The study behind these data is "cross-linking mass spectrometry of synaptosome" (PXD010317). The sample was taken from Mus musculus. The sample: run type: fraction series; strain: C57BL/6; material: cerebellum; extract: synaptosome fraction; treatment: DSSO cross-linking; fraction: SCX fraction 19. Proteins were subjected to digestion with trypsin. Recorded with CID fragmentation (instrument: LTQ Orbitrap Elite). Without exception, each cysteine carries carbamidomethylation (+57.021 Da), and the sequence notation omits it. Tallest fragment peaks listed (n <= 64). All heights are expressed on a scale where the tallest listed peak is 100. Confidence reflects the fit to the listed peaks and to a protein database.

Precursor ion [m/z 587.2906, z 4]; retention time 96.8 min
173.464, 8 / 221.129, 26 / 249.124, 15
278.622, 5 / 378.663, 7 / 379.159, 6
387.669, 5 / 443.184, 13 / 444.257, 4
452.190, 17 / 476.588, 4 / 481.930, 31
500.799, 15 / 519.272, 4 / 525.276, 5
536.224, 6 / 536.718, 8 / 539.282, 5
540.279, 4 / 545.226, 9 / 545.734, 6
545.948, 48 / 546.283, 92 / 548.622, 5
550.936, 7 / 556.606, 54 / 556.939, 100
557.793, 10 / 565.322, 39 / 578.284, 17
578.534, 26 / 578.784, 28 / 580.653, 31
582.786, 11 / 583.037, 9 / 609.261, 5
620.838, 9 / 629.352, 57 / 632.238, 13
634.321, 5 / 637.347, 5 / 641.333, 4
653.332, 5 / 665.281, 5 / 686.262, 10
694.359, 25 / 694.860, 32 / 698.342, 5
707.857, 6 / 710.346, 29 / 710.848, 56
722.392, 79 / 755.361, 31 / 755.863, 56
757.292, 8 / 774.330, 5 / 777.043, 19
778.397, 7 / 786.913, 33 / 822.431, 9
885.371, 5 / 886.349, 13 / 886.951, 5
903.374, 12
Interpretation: QSKDDEAEWQELQQSIQRK
Confidence: 90%
Modified residues: none
Formula: C98H156N30O37
Share of listed intensity explained: 35%
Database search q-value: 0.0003
Species: Mus musculus
Neutral mass: 2345.133 Da
Ion assignments: b5-H2O 2+ (278.622) | b7-H2O 2+ (378.663) | b7-NH3 2+ (379.159) | b7 2+ (387.669) | b8-H2O 2+ (443.184) | y7 2+ (444.257) | b8 2+ (452.190) | y11 3+ (481.930) | y8 2+ (500.799) | b9-H2O 2+ (536.224) | b9-NH3 2+ (536.718) | b9 2+ (545.226) | y13 3+ (548.622) | y9 2+ (565.322) | precursor-H2O 4+ (582.786) | precursor-NH3 4+ (583.037) | b10 2+ (609.261) | y10-NH3 2+ (620.838) | y10 2+ (629.352) | b6-NH3 (686.262) | y11 2+ (722.392) | b7 (774.330) | y12-NH3 2+ (778.397) | y12 2+ (786.913) | y13 2+ (822.431) | b8-NH3 (886.349) | y14 2+ (886.951) | b8 (903.374)